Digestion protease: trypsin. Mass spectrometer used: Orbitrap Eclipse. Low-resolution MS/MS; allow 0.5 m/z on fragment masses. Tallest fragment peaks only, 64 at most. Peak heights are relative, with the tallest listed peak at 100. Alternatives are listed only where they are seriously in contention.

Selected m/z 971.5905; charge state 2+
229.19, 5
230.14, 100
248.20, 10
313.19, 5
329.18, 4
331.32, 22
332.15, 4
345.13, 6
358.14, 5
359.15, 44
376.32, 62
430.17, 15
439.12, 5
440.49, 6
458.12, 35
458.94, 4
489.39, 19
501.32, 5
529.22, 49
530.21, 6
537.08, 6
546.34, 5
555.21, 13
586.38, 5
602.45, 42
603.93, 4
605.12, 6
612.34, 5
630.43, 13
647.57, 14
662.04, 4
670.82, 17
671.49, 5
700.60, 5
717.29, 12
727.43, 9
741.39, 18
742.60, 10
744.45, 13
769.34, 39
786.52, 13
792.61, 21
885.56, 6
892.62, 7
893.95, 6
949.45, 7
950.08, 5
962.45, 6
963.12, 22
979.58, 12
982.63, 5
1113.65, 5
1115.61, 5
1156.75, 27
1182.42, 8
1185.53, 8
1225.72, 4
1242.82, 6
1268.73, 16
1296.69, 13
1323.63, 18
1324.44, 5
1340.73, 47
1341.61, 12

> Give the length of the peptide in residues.
13 residues.

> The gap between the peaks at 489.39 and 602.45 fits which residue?
The interval measures 113.06 and matches leucine or isoleucine (L/I), residue mass 113.08.

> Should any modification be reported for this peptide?
Yes. Mods: a TMT 6/10/11-plex tag on the N-terminus and a TMT 6/10/11-plex tag on K13.

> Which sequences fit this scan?
- [+229.1629]-EVATRPLTQDLLK[+229.1629]: 99%

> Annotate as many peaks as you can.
{"y(1) +K[+229.1629]": 376.32, "y(2) +L": 489.39, "y(3) +L": 602.45, "y(8)": 1156.75, "y(12)++": 792.61, "b(1) +[+229.1629]-E": 359.15, "b(2) +V": 458.12, "b(3) +A": 529.22, "b(4) +T": 630.43, "b(5) +R": 786.52, "b(9)": 1225.72, "b(10) +D": 1340.73, "b(10)++": 670.82, "b(11)++ +L": 727.43, "y(4)-NH3": 700.60, "b(4)-H2O": 612.34, "b(7)-NH3": 979.58, "b(10)-NH3": 1323.63, "a(1)": 331.32, "a(2)": 430.17, "a(3)": 501.32, "b(2) isotope": 458.94, "b(3) isotope": 530.21, "b(10)-NH3 isotope": 1324.44, "b(10) isotope": 1341.61}

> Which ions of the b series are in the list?
b1, b2, b3, b4, b5, b9, b10 and b11.